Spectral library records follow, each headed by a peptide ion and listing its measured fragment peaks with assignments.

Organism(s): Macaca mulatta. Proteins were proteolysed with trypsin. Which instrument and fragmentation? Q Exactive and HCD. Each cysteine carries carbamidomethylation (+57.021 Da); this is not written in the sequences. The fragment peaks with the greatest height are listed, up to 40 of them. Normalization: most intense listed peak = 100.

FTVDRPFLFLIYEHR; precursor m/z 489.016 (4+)
103.055 4
110.072 2 imm H
120.081 100 imm F
136.076 13 imm Y
156.592 2 y2^2+
173.128 3
175.119 9 y1
176.107 22
199.180 2
221.128 14 a2
231.113 2 b2-18
233.164 2 internal FL-28
245.129 2 internal PF
249.124 5 b2
261.160 2 internal FL
294.168 2 y2-18
302.646 4 y4^2+
312.178 16 y2
359.186 3 y5^2+
415.731 2 y6^2+
441.220 11 y3
474.770 2
604.283 38 y4
615.323 2
629.342 2
716.370 3 b6
717.368 22 y5
728.410 5
776.411 2
829.457 5
830.453 10 y6
847.480 2
875.477 8
948.534 2 a8
960.548 2
976.525 8 b8
977.523 8 y7
988.563 5
1089.603 3
1123.590 4 b9
Confidence: 99%

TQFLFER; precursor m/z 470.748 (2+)
101.071 17 imm Q
104.053 23
113.071 20
119.082 62
120.081 77 imm F
128.107 18
129.103 29
136.076 51
147.101 15
147.113 38
161.074 14
173.128 40
175.119 28 y1
183.112 21
195.076 24
199.180 97
201.123 19
227.176 17
230.113 58 b2
241.128 79
254.149 27
262.118 18
310.177 29
405.213 18
423.261 15
425.213 14
451.229 24 y3
481.248 16
564.313 28 y4
571.383 62
573.245 16
586.322 20
670.447 23
697.359 25
711.383 100 y5
714.381 41
736.308 30
741.487 36
827.463 20
842.530 22
Confidence: 95%

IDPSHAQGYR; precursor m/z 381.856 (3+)
102.056 19
110.072 100 imm H
119.050 15
119.081 11
120.081 34
129.102 99
130.087 44
136.067 12
136.075 88 imm Y
147.113 37
175.119 22 y1
183.114 22
196.595 10
201.124 52 a2
209.104 15 internal HA
218.150 10
219.151 11
220.153 23
225.099 14 internal SH
229.118 13 b2
248.148 12
262.086 39
270.145 16
282.117 13
294.182 16
303.900 14
324.134 12
361.150 11
366.185 53 y6^2+
366.685 58
399.683 13
458.226 41 y8^2+
491.746 11
500.633 10
523.265 51 y4
594.302 69 y5
731.351 14
818.391 12 y7
1162.436 11
1166.067 13
Confidence: 99%